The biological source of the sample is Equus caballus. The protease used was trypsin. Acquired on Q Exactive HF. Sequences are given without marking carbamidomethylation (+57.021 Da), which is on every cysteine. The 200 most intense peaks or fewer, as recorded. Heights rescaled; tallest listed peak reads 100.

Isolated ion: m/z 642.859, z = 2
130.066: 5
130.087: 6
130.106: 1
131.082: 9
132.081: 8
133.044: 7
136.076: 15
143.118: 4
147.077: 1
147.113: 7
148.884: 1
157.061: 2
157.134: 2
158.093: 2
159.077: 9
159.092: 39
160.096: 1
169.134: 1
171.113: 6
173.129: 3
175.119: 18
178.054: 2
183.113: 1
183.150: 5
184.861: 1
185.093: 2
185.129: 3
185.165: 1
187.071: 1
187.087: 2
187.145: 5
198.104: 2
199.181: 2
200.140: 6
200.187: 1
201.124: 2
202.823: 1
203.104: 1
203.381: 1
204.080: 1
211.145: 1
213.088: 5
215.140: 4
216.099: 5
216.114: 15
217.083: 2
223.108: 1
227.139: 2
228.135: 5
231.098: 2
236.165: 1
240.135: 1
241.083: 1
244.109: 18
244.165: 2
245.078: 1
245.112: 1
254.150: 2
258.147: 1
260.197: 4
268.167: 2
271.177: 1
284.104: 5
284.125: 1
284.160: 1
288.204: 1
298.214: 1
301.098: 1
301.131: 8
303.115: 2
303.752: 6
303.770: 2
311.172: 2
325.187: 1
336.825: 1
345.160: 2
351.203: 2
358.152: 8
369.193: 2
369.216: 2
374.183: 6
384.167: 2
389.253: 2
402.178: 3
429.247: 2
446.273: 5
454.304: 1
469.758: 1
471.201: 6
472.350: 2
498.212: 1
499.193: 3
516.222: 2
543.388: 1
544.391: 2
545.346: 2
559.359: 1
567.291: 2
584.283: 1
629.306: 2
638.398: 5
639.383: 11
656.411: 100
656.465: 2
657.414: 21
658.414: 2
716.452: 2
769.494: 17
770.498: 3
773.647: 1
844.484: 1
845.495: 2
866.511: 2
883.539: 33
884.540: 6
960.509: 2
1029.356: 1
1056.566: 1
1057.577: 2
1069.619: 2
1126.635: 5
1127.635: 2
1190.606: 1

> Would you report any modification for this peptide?
None.

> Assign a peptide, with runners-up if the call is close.
SAGWNIPIGTLR
Match probability: 99%
Alternatives: -

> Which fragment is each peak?
175.119 → y1 +R
288.204 → y2 +L
389.253 → y3 +T
446.273 → y4 +G
559.359 → y5 +I
656.411 → y6 +P
769.494 → y7 +I
883.539 → y8 +N
1069.619 → y9 +W
1126.635 → y10 +G
159.077 → b2 +SA
216.099 → b3 +G
402.178 → b4 +W
516.222 → b5 +N
629.306 → b6 +I
158.093 → y1-NH3
271.177 → y2-NH3
429.247 → y4-NH3
638.398 → y6-H2O
639.383 → y6-NH3
866.511 → y8-NH3
384.167 → b4-H2O
498.212 → b5-H2O
499.193 → b5-NH3
131.082 → a2
374.183 → a4
143.118 → internal IG-CO
171.113 → internal IG
183.150 → internal IP-CO
187.145 → internal TL-CO
200.140 → internal NI-CO
211.145 → internal IP
215.140 → internal TL
216.114 → internal GW-CO
228.135 → internal NI
244.109 → internal GW
268.167 → internal PIG
301.131 → internal WN
325.187 → internal NIP
358.152 → internal GWN
369.216 → internal PIGT
159.092 → Imm-W
160.096 → Imm-W iso1
245.112 → internal GW iso1
657.414 → y6 iso1
658.414 → y6 iso2
770.498 → y7 iso1
884.540 → y8 iso1
1127.635 → y10 iso1

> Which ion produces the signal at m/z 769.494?
Identity of m/z 769.494: y7 - the last 7 residues (IPIGTLR), charge 1+.

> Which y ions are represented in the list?
y1, y2, y3, y4, y5, y6, y7, y8, y9 and y10.

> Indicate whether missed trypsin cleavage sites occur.
No missed cleavages.

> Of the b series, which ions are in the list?
b2, b3, b4, b5 and b6.